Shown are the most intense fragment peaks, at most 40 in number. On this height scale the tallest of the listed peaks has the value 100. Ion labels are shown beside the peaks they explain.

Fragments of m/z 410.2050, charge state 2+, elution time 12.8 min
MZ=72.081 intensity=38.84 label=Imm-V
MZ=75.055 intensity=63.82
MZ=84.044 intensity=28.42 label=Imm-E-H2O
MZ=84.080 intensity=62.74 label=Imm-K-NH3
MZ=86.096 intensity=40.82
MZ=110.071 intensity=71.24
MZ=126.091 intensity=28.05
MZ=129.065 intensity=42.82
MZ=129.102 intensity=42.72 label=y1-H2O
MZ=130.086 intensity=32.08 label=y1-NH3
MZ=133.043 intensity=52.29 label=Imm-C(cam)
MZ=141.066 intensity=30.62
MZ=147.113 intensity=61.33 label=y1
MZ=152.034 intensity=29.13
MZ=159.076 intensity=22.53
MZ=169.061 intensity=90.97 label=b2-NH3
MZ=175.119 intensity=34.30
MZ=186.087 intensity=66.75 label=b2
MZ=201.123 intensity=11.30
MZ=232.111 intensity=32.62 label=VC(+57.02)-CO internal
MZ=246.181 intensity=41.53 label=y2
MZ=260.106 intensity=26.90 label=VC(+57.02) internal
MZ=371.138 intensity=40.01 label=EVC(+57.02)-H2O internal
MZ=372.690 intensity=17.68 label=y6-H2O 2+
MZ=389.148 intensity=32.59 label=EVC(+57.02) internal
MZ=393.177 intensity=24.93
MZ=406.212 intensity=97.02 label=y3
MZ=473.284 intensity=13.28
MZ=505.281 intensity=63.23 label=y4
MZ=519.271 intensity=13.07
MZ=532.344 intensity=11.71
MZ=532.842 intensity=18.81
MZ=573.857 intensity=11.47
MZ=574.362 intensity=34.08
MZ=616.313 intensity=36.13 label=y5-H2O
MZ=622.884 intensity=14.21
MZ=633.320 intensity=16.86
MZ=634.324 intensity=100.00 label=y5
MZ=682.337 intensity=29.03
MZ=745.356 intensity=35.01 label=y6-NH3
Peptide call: GQEVC(+57.02)VK - 0.99
Share of listed intensity explained: 64% | From protein: Eukaryotic translation initiation factor 5B (TGME49_214270, S8GDQ5) | Protein's organism: Toxoplasma gondii | Precursor neutral mass: 818.395 Da

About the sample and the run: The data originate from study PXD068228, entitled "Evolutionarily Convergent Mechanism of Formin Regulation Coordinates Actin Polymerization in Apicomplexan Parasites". Species: Toxoplasma gondii ME49. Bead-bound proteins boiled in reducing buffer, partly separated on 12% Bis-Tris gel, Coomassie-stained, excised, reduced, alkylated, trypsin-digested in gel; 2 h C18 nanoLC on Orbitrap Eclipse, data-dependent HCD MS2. Conditions of this sample: strain: ME49; extract: in-gel tryptic digest. Digestion protease: trypsin. Data were collected on Orbitrap Eclipse.